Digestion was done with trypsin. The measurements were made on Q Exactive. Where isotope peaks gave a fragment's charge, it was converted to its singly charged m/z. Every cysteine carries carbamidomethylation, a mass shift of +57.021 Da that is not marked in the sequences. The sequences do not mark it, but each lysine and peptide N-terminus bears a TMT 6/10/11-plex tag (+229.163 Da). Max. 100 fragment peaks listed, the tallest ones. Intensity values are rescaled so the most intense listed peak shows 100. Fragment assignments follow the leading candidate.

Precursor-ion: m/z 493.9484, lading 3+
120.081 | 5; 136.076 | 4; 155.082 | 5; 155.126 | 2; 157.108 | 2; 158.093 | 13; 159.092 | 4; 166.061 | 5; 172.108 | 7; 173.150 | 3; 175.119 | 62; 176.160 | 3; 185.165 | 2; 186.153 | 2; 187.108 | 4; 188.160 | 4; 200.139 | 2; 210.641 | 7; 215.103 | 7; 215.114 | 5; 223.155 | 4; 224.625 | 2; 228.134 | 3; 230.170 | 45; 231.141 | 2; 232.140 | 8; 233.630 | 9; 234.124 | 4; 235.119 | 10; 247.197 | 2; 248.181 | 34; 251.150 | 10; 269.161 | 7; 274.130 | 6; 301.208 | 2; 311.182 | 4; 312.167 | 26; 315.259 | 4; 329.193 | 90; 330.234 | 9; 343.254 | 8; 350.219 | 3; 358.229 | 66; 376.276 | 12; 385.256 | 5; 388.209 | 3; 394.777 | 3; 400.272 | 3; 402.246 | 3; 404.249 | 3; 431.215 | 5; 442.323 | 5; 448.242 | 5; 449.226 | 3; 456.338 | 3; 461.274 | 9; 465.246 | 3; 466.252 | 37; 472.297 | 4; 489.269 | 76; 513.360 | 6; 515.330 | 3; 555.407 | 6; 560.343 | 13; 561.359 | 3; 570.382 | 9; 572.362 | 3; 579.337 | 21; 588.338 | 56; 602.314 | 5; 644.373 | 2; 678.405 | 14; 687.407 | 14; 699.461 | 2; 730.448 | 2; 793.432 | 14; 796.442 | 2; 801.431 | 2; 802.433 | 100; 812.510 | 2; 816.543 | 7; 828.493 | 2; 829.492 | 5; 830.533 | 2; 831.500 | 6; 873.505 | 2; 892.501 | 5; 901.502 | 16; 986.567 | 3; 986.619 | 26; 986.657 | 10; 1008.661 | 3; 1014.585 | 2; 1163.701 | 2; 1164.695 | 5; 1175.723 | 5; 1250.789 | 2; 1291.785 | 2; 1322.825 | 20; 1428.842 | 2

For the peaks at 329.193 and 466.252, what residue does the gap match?
That is a gap of 137.059, so it matches histidine (H) (residue mass 137.059).

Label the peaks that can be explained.
175.119: y1 +R
232.140: y2 +G
329.193: y3 +P
466.252: y4 +H
233.630: y4²⁺
579.337: y5 +L
678.405: y6 +V
793.432: y7 +D
892.501: y8 +V
358.229: b1 +Q
489.269: b2 +M
588.338: b3 +V
687.407: b4 +V
802.433: b5 +D
901.502: b6 +V
1014.585: b7 +L
157.108: y1-H2O
158.093: y1-NH3
215.114: y2-NH3
311.182: y3-H2O
312.167: y3-NH3
448.242: y4-H2O
449.226: y4-NH3
330.234: a1
461.274: a2
560.343: a3
873.505: a6
155.082: PG internal
187.108: VD-CO internal
215.103: VD internal
223.155: LH-CO internal
235.119: HP internal
251.150: LH internal
350.219: VLH internal
465.246: DVLH internal
230.170: whole tag

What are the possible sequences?
QMVVDVLHPGR
ID confidence: 99%
Lower-ranked matches: none

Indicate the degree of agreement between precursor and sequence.
We calculate m/z 493.9483, so the error is +0.2 ppm.

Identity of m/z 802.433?
The ion at m/z 802.433 is b5, corresponding to the first 5 residues (QMVVD), charge 1+.

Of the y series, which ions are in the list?
y1, y2, y3, y4, y5, y6, y7 and y8.